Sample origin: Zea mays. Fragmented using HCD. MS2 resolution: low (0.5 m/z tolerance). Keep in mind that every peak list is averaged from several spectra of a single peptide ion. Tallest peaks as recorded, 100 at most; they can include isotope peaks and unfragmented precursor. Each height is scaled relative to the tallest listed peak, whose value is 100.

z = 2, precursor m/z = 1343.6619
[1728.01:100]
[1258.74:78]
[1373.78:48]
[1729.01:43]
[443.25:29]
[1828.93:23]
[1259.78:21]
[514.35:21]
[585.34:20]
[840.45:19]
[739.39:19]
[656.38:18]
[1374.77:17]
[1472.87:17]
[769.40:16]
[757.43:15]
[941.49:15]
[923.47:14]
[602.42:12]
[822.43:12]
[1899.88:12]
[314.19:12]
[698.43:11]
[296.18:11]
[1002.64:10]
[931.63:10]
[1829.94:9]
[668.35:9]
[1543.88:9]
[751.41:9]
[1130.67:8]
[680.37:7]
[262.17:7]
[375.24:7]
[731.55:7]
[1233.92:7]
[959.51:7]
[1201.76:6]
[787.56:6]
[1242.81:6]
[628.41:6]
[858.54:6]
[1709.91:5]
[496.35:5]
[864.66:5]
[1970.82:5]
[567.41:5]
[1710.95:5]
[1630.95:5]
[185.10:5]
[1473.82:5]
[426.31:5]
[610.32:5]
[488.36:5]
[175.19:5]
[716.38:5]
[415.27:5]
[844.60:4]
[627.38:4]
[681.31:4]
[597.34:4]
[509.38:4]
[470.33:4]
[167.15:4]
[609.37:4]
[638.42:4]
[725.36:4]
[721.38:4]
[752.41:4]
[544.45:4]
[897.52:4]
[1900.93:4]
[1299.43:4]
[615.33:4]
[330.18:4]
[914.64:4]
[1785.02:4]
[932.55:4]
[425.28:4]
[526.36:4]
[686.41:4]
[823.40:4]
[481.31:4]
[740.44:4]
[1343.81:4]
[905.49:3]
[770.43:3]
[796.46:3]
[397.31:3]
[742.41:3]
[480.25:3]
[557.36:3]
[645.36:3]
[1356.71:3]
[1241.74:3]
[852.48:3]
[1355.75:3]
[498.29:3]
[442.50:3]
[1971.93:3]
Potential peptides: {"TTPSEEAAATPSAVN(deam)GAQASLENLLSR": "very strong, 99%"}
Chemical formula: C111H184N32O45
Intensity explained: 64%
Residues the ladder does not order: P3-E6, N23-L24, S26-R27
Identified fragments:
1728.01 y17
1258.74 y12
1373.78 y13
1729.01 y17 isotope
1828.93 y18
1259.78 y12 isotope
585.34 y5-NH3
840.45 b9-H2O
1374.77 y13 isotope
1472.87 y14
769.40 b8-H2O
941.49 b10-H2O
602.42 y5
1899.88 y19
698.43 b7-H2O
1002.64 y9
931.63 y8
1829.94 y18 isotope
1543.88 y15
1130.67 y10
262.17 y2
375.24 y3
731.55 y6
959.51 b10
1201.76 y11
787.56 b8
1242.81 y25²⁺
858.54 b9
1709.91 y17-H2O
864.66 y17²⁺
1630.95 y16
185.10 b2-H2O
1473.82 y14 isotope
716.38 b7
844.60 y7
627.38 b6-H2O
470.33 y4-H2O
1900.93 y19 isotope
914.64 y8-NH3
932.55 y8 isotope
645.36 b6
1356.71 y13-NH3
1241.74 y12-NH3
1355.75 y13-H2O
498.29 b5-H2O